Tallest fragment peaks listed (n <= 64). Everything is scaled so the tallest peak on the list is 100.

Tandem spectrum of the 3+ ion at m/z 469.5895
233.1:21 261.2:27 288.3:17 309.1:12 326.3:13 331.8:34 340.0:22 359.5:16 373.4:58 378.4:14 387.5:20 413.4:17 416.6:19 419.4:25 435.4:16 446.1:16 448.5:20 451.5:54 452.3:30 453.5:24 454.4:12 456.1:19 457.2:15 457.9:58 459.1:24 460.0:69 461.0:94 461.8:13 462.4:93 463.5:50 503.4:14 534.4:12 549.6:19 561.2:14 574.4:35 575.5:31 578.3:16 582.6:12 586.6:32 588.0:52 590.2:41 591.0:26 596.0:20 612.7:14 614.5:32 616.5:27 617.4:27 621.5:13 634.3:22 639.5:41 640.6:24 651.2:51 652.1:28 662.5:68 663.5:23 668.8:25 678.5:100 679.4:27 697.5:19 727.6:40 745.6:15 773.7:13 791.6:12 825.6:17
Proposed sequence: no peptide assigned

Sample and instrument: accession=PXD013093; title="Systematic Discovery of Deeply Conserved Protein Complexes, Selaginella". The sample is from Selaginella moellendorffii. Sample details: run type: fraction series; material: green tissue; extract: native protein extract, size exclusion chromatography; fraction: SEC fraction 05. Proteolysis was carried out with trypsin. MS/MS acquired on Orbitrap Fusion Lumos. Low-resolution MS/MS; allow 0.5 m/z on fragment masses.